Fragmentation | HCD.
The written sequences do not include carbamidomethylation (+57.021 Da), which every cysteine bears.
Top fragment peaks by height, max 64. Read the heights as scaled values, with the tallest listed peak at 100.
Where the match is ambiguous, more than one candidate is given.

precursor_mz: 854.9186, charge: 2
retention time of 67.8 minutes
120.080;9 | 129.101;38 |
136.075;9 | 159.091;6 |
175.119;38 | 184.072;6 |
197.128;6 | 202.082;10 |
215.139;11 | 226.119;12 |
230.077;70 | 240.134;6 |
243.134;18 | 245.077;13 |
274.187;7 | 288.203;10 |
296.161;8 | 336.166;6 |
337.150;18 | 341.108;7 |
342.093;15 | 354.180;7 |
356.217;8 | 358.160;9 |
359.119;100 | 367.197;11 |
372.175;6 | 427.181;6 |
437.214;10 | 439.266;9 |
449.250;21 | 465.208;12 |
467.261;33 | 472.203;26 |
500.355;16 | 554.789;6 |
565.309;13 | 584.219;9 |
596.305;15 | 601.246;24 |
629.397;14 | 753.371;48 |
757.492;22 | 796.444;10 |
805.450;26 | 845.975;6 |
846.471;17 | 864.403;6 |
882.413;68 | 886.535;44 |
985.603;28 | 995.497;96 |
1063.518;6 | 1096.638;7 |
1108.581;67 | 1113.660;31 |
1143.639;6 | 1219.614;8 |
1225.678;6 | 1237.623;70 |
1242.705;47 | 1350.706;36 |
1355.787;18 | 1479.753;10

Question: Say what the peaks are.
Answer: {"175.12": "y1 +R", "437.21": "y3 +FD", "565.31": "y4 +K", "753.37": "y6 +GM", "882.41": "y7 +E", "995.50": "y8 +I", "1108.58": "y9 +I", "554.79": "y9++", "1237.62": "y10 +E", "1350.71": "y11 +L", "1479.75": "y12 +E", "230.08": "b2 +ND", "359.12": "b3 +E", "472.20": "b4 +L", "601.25": "b5 +E", "864.40": "y7-H2O", "1219.61": "y10-H2O", "341.11": "b3-H2O", "342.09": "b3-NH3", "584.22": "b5-NH3", "202.08": "a2", "215.14": "int. EL-CO", "243.13": "int. EL", "245.08": "int. DE", "356.22": "int. LEI", "358.16": "int. DEL", "372.18": "int. ELE", "120.08": "immonium F"}

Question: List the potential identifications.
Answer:
1) NDELEIIEGMKFDR - 99%

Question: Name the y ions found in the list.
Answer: y1, y3, y4, y6, y7, y8, y9, y10, y11 and y12.

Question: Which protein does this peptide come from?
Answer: 60 kDa heat shock protein, mitochondrial (HSPD1, P10809), residues 208 to 221.

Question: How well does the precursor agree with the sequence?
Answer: The computed m/z is 854.9142; the error is therefore +5.2 ppm.